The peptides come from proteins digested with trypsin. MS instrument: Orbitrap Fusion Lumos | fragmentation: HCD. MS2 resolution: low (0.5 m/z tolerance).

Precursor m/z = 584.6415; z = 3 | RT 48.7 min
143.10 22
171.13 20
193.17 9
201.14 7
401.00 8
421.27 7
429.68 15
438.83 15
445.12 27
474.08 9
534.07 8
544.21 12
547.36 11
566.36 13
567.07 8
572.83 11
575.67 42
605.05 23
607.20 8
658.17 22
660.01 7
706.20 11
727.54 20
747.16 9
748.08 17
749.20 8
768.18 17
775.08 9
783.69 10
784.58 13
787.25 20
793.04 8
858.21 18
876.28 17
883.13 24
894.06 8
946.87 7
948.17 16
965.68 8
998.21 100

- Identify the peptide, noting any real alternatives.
  - MGIHPAVSTAENVANIK, almost certain, 99%

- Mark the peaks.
  445.12 [y(4)]; 605.05 [b(12)^2]; 658.17 [y(6)]; 787.25 [y(7)]; 858.21 [y(8)]; 876.28 [b(9)-H2O]; 429.68 [y(8)^2]; 544.21 [y(5)]; 706.20 [b(7)]; 474.08 [b(10)-H2O^2]; 747.16 [b(15)^2]; 607.20 [b(6)]

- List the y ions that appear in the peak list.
  y4, y5, y6, y7 and y8.